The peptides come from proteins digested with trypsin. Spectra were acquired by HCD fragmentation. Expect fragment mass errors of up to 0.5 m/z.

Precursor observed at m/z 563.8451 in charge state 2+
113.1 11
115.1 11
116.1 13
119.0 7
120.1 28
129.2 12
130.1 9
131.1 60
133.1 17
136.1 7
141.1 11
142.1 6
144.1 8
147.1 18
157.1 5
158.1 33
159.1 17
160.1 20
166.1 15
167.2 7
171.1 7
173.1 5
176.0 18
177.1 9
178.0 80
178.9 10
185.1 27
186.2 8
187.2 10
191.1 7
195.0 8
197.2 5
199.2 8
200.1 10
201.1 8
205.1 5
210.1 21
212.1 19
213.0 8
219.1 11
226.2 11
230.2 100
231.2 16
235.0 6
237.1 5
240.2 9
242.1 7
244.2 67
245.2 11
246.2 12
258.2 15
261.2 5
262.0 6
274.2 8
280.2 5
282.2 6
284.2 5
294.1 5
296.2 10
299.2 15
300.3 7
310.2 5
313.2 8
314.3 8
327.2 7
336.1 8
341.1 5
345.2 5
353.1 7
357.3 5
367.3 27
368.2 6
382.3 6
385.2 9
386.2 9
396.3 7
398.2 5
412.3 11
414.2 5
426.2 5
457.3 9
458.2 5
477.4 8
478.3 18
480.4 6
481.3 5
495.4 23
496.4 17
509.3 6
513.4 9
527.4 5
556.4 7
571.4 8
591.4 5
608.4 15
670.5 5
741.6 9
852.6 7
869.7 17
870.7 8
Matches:
- [+57.0215]-TVQAVLTIPK | leaning
Measured neutral mass: 1125.676 Da
Labelled peaks: [(147.1, "y1"), (244.2, "y2"), (357.3, "y3"), (571.4, "y5"), (670.5, "y6"), (741.6, "y7"), (869.7, "y8"), (159.1, "b1"), (258.2, "b2"), (386.2, "b3"), (457.3, "b4"), (556.4, "b5"), (129.2, "y1-18"), (226.2, "y2-18"), (852.6, "y8-17"), (240.2, "b2-18"), (131.1, "a1"), (230.2, "a2"), (870.7, "y8 M+1")]